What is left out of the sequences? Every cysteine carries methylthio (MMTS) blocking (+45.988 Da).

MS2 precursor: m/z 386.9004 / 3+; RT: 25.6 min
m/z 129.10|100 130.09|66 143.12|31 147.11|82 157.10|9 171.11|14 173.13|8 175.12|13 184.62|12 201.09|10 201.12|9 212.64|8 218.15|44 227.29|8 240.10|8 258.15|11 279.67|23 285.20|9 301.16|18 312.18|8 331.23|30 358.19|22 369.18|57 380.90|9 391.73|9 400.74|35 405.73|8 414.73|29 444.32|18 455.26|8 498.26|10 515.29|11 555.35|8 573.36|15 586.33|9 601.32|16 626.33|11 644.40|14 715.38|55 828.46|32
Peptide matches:
* RKTEAEILAK 0.99
Calculated mass: 1157.6768 Da | Intensity explained: 66% | Order not shown by the fragments: R1-K2, T3-E4
Annotation: 147.11: y1, 218.15: y2, 331.23: y3, 444.32: y4, 573.36: y5, 644.40: y6, 285.20: b2, 515.29: b4, 586.33: b5, 715.38: b6, 358.19: b6^2, 828.46: b7, 414.73: b7^2, 129.10: y1-H2O, 130.09: y1-NH3, 201.12: y2-NH3, 555.35: y5-H2O, 184.62: b3-H2O^2, 405.73: b7-H2O^2, 380.90: parent-H2O^3, 201.09: EA internal

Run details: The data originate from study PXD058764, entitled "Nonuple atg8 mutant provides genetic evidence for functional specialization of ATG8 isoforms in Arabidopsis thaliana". organism=Arabidopsis thaliana. Sample details: strain: Col-0; material: seedlings, 7-day-old; extract: streptavidin pull-down of biotinylated proteins, on-bead trypsin digest. Peptides were generated by digestion with trypsin. These are HCD spectra acquired on Orbitrap Exploris 480.